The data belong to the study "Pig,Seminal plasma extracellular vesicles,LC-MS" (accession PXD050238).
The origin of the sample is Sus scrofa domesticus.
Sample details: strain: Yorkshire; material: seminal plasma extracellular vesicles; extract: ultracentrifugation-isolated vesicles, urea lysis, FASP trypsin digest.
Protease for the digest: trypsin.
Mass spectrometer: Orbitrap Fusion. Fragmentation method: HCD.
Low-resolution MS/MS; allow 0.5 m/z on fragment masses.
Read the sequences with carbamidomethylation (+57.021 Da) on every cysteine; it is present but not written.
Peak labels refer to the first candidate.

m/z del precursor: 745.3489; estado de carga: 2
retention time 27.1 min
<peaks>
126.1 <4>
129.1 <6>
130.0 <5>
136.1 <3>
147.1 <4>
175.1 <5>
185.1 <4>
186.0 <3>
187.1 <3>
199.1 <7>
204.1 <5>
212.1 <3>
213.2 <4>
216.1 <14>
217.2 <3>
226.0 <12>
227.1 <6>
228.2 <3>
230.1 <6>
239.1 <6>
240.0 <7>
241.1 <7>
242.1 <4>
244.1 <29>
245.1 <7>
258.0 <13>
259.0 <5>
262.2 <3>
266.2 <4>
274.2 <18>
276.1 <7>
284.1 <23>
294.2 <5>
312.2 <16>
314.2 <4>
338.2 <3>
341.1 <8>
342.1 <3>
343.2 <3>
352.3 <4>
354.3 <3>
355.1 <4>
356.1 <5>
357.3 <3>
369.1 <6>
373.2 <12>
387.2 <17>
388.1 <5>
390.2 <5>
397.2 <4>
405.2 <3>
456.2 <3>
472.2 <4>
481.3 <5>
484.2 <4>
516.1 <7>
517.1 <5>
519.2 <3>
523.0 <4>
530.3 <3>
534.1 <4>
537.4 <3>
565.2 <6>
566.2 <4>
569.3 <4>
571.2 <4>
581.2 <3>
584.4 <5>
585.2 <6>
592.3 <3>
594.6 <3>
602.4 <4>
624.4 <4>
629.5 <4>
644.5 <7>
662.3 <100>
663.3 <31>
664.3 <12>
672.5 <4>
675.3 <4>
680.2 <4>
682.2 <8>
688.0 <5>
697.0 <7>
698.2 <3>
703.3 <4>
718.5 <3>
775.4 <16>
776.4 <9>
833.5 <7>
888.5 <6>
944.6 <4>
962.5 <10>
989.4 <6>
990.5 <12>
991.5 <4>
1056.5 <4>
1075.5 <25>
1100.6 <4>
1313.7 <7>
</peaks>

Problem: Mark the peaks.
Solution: 129.1 = y1-H2O; 147.1 = y1; 216.1 = a2; 226.0 = b2-H2O; 244.1 = b2; 258.0 = y2-H2O; 276.1 = y2; 355.1 = b3-H2O; 356.1 = b3-NH3; 373.2 = b3; 387.2 = y3-H2O; 405.2 = y3; 484.2 = b4-NH3; 565.2 = y4; 584.4 = b5-H2O; 585.2 = b5-NH3; 662.3 = y5; 663.3 = y5 isotope; 775.4 = y6; 776.4 = y6 isotope; 888.5 = y7; 1100.6 = y9-NH3

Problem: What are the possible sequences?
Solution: NEEQTLIPCEEK
Probability: 99%